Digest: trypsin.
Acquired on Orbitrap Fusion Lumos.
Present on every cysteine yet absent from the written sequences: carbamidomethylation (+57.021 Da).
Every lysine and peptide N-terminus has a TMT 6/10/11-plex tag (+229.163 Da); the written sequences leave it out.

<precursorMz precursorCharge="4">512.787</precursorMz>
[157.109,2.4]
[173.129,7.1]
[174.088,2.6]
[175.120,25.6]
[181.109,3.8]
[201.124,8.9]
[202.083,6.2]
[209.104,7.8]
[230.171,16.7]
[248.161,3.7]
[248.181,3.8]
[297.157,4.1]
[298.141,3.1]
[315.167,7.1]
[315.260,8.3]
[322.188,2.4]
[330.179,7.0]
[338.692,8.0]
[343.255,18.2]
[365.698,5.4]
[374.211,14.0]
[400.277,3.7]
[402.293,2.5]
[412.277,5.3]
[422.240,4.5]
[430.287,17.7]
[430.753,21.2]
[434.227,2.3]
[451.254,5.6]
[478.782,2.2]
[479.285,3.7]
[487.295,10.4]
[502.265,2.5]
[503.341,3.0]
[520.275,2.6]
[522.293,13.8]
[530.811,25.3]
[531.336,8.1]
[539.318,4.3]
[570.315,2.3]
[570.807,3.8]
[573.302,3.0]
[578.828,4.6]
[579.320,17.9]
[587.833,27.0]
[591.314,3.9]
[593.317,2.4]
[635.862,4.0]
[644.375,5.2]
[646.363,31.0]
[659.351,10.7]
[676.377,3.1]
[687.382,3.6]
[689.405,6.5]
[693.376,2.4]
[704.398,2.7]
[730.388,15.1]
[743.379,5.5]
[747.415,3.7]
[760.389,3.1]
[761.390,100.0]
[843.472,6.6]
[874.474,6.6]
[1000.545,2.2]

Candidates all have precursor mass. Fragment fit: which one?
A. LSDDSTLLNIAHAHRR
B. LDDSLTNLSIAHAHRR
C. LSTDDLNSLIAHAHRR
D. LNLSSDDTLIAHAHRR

C, that is, LSTDDLNSLIAHAHRR. Matching b and y ions: 10 for A, 12 for B, 17 for C and 10 for D.

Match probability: 99%
Assigned peaks: 157.109 = y(1)-H2O, 173.129 = internal SL-CO, 174.088 = internal NS-CO, 175.120 = y(1), 181.109 = internal AH-CO, 201.124 = internal SL, 202.083 = internal NS, 209.104 = internal AH, 230.171 = tag ion, 297.157 = internal LNS-H2O, 315.167 = internal LNS, 315.260 = a(1), 322.188 = internal IAH, 330.179 = y(5)-NH3²⁺, 338.692 = y(5)²⁺, 343.255 = b(1), 365.698 = y(6)-NH3²⁺, 374.211 = y(6)²⁺, 402.293 = a(2), 412.277 = b(2)-H2O, 422.240 = y(7)-NH3²⁺, 430.287 = b(2), 430.753 = y(7)²⁺, 451.254 = y(3)-NH3, 478.782 = y(8)-NH3²⁺, 487.295 = y(8)²⁺, 502.265 = internal HAHR, 503.341 = a(3), 522.293 = y(4)-NH3, 530.811 = y(9)²⁺, 531.336 = b(3), 539.318 = y(4), 578.828 = y(10)-H2O²⁺, 579.320 = y(10)-NH3²⁺, 587.833 = y(10)²⁺, 635.862 = y(11)-NH3²⁺, 644.375 = y(11)²⁺, 646.363 = b(4), 659.351 = y(5)-NH3, 676.377 = y(5), 693.376 = y(12)-NH3²⁺, 730.388 = y(6)-NH3, 743.379 = b(5)-H2O, 747.415 = y(6), 761.390 = b(5), 843.472 = y(7)-NH3, 874.474 = b(6)